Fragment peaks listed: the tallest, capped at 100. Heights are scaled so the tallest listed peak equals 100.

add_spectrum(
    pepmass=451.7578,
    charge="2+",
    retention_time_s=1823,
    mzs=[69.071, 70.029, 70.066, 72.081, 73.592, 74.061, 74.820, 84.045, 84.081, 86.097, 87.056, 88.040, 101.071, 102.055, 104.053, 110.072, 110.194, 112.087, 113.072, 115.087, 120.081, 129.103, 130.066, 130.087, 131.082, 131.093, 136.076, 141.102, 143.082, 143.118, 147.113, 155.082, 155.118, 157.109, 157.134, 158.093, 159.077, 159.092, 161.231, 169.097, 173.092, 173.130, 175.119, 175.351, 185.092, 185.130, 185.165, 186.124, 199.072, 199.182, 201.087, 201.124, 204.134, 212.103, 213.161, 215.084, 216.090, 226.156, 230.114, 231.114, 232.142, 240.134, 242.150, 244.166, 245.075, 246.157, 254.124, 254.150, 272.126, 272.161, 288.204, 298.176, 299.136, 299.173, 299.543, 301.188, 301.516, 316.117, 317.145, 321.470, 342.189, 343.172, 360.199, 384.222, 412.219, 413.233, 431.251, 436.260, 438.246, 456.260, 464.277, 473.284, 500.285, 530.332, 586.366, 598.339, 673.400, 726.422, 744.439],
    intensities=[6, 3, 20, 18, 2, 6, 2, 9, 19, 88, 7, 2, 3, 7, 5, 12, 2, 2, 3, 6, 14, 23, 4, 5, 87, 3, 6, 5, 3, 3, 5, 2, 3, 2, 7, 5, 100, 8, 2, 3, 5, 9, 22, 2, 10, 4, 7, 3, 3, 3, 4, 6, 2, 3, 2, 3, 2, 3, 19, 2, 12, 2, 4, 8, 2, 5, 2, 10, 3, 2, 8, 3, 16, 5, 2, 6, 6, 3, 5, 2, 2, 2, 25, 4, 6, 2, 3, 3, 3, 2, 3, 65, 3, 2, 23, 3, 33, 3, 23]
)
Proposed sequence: SAASILQGR
Reliability: firm
Close rivals: none in contention
Molecular formula: C37H67N13O13 | Calculated mass: 901.4981 Da | Bond coverage: 7 of 8 | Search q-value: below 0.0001 | Precursor neutral mass: 901.501 Da | Stretches of unproven order: S1-A2
Peak annotations:
* 175.119 = y1 +R
* 232.142 = y2 +G
* 360.199 = y3 +Q
* 473.284 = y4 +L
* 586.366 = y5 +I
* 673.400 = y6 +S
* 744.439 = y7 +A
* 159.077 = b2 +SA
* 230.114 = b3 +A
* 317.145 = b4 +S
* 157.109 = y1-H2O
* 158.093 = y1-NH3
* 342.189 = y3-H2O
* 343.172 = y3-NH3
* 456.260 = y4-NH3
* 726.422 = y7-H2O
* 212.103 = b3-H2O
* 299.136 = b4-H2O
* 412.219 = b5-H2O
* 131.082 = a2
* 115.087 = AA-CO internal
* 143.082 = AA internal
* 173.130 = SI-CO internal
* 201.124 = SI internal
* 242.150 = LQ internal
* 254.150 = ASI-H2O internal
* 272.161 = ASI internal
* 299.173 = LQG internal
* 84.045 = immonium Q-NH3
* 86.097 = immonium L/I
* 101.071 = immonium Q
* 112.087 = immonium R-NH3

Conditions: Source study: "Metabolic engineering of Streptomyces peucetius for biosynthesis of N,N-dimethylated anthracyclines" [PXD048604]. The sample comes from Streptomyces peucetius subsp. caesius. Protein cleavage by trypsin. The instrument was Q Exactive HF, and the fragmentation method was HCD.